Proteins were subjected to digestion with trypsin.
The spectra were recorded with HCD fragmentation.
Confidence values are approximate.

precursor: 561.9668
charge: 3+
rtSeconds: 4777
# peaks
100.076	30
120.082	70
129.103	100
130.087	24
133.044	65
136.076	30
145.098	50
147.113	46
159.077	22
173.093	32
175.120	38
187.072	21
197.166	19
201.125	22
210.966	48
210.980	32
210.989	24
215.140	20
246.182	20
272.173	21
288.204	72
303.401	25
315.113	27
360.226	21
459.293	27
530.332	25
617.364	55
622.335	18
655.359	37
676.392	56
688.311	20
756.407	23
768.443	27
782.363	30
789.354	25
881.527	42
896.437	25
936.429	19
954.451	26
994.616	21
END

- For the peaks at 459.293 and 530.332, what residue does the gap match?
  The spacing of 71.039 matches alanine (A), whose residue mass is 71.037.

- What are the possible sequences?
  ATC[Carbamidomethyl]PRPVGDLSAVNVK
ID confidence: confident

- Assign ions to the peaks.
  129.103 y1-H2O
130.087 y1-NH3
133.044 imm. C(cam)
145.098 a2
147.113 y1
173.093 b2
246.182 y2
315.113 b3-H2O
360.226 y3
459.293 y4
530.332 y5
617.364 y6
622.335 int. PRPVGD
676.392 y13²⁺
756.407 y14²⁺
954.451 b9